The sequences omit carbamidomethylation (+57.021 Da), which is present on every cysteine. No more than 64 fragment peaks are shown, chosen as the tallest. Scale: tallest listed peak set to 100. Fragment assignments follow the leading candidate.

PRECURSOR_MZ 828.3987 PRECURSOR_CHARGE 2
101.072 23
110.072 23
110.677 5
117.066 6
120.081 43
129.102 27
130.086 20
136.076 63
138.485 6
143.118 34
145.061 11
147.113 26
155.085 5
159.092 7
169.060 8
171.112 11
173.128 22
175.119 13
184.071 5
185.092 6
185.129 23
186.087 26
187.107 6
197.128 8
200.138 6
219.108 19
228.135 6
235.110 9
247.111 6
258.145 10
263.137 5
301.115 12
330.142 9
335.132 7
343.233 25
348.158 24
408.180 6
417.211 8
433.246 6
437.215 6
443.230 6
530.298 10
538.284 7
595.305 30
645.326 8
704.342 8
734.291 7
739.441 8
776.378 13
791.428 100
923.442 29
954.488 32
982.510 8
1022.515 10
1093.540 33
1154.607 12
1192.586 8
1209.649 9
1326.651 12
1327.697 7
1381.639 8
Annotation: 147.11 = y1; 538.28 = y4; 595.31 = y5; 791.43 = y7; 954.49 = y8; 1154.61 = y10; 1326.65 = y12; 145.06 = b2; 330.14 = b4; 129.10 = y1-H2O; 130.09 = y1-NH3; 184.07 = b3-H2O; 117.07 = a2; 301.12 = int QGD; 417.21 = int YPVG; 433.25 = int VGYL; 530.30 = int PVGYL; 645.33 = int PVGYLD; 101.07 = imm. Q; 136.08 = imm. Y
Rank 1: GSGQGDSLYPVGYLDK
Est. probability: 0.99
Modifications: none; Precursor error: -0.6 ppm; Bonds covered: 8 of 15; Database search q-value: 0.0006; Source protein: ER membrane protein complex subunit 4 (EMC4, Q5J8M3); Protein positions: 35-50; Organism: Homo sapiens; Order not shown by the fragments: G1-S2, G3-Q4, G5-D6, S7-L8, P10-V11, Y13-D15

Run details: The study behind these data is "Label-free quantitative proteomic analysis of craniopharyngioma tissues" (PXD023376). The biological material was derived from Homo sapiens. Cleavage enzyme: trypsin. Recorded with HCD fragmentation (instrument: Q Exactive Plus).